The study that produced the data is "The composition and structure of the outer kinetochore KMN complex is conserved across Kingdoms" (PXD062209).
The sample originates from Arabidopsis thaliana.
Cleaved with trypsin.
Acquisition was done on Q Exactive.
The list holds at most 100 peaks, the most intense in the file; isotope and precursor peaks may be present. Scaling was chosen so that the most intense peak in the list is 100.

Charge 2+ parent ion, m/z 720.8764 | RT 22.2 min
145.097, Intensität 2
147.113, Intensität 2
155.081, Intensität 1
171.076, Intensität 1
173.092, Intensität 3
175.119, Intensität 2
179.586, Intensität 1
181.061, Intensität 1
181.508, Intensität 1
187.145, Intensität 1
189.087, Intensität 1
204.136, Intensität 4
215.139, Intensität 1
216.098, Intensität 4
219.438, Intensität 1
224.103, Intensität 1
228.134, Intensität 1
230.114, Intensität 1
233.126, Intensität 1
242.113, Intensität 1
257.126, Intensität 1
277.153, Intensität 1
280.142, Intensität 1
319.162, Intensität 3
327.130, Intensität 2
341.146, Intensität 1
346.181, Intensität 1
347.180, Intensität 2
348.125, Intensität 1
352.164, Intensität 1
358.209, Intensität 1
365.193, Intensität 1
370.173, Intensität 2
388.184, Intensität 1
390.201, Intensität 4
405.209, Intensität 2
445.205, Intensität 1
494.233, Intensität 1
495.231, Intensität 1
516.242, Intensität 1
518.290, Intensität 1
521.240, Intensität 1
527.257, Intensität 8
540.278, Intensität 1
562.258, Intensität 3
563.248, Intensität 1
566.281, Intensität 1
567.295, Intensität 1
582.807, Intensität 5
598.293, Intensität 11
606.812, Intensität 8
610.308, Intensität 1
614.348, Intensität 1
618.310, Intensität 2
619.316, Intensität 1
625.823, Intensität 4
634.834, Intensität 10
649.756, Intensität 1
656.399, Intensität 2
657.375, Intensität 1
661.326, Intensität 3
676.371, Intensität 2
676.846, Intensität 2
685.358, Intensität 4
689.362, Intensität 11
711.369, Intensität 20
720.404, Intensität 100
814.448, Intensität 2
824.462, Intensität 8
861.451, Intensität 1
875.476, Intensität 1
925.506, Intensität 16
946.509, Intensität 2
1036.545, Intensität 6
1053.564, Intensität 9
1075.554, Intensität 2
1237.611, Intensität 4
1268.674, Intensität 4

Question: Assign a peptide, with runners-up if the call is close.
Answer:
#1 ATSQQTLLAHADGK [firm, 99%]

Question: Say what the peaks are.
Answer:
* 145.097 = a2
* 147.113 = y1
* 155.081 = b2-H2O
* 171.076 = internal TS-H2O
* 173.092 = b2
* 187.145 = internal TL-CO
* 189.087 = internal TS
* 204.136 = y2
* 215.139 = internal TL
* 216.098 = internal SQ
* 230.114 = internal QT
* 242.113 = b3-H2O
* 257.126 = internal QQ
* 280.142 = internal AHA
* 319.162 = y3
* 370.173 = b4-H2O
* 388.184 = b4
* 390.201 = y4
* 445.205 = internal TSQQ
* 516.242 = b5
* 518.290 = y10-H2O++
* 527.257 = y5
* 582.807 = y11-NH3++
* 598.293 = y6
* 610.308 = b12-H2O++
* 625.823 = y12-H2O++
* 634.834 = y12++
* 676.846 = y13-NH3++
* 685.358 = y13++
* 711.369 = y7
* 824.462 = y8
* 925.506 = y9
* 1036.545 = y10-NH3
* 1053.564 = y10
* 1237.611 = b12
* 1268.674 = y12

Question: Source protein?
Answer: U1-type domain-containing protein (Q8LFS1), residues 104 to 117 (not unique: other genes encoding it, 1).

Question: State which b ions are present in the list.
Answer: b2, b4, b5 and b12.